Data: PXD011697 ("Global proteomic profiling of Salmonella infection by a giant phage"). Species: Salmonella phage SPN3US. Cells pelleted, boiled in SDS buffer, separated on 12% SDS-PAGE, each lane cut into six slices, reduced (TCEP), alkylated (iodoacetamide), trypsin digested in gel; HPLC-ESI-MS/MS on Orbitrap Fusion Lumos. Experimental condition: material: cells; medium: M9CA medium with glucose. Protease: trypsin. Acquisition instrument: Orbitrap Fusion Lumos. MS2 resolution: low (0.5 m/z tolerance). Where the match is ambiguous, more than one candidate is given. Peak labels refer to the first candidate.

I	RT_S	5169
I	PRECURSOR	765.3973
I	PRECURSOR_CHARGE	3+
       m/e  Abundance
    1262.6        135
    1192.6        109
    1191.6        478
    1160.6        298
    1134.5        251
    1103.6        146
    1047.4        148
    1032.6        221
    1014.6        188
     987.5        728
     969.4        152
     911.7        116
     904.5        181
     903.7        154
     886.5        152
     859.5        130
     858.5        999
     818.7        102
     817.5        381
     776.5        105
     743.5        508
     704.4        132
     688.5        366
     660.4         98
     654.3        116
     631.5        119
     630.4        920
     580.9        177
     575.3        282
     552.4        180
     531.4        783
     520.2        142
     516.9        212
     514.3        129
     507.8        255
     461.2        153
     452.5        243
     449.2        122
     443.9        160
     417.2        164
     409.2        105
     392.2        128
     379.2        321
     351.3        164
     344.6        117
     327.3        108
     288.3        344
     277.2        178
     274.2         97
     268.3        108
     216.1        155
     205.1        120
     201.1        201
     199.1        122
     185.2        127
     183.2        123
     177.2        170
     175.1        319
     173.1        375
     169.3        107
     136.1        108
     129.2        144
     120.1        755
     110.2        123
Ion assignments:
* 858.5 = y7
* 630.4 = y5
* 531.4 = y4
* 120.1 = imm. F
* 987.5 = y8
* 743.5 = y6
* 1191.6 = y10
* 817.5 = b8
* 688.5 = b7
* 288.3 = y2
* 379.2 = b4
* 175.1 = y1
* 1160.6 = b12
* 575.3 = b6
* 507.8 = b10-H2O 2+
* 1134.5 = y9
* 1032.6 = b10
* 516.9 = b10 2+
* 1014.6 = b10-H2O
* 904.5 = b9
* 552.4 = b11 2+
* 580.9 = b12 2+
* 351.3 = a4
* 417.2 = y3
* 886.5 = b9-H2O
* 1103.6 = b11
* 1262.6 = y11
* 859.5 = y7 13C
* 185.2 = b2
* 110.2 = imm. H
* 631.5 = y5 13C
* 344.6 = b7 2+
* 654.3 = b13 2+
* 1192.6 = y10 13C
* 776.5 = b15 2+
* 409.2 = b8 2+
* 818.7 = b8 13C
Interpretation: LAGHPVIESQAGFEDLVNELR
Estimated confidence: 0.99
Elemental formula: C101H160N28O33; Error: -0.1 ppm; Explained intensity: 73%; Bond coverage: 17 of 20; Precursor neutral mass: 2293.170 Da; Order taken from the database: L1-A2, G3-H4, P5-V6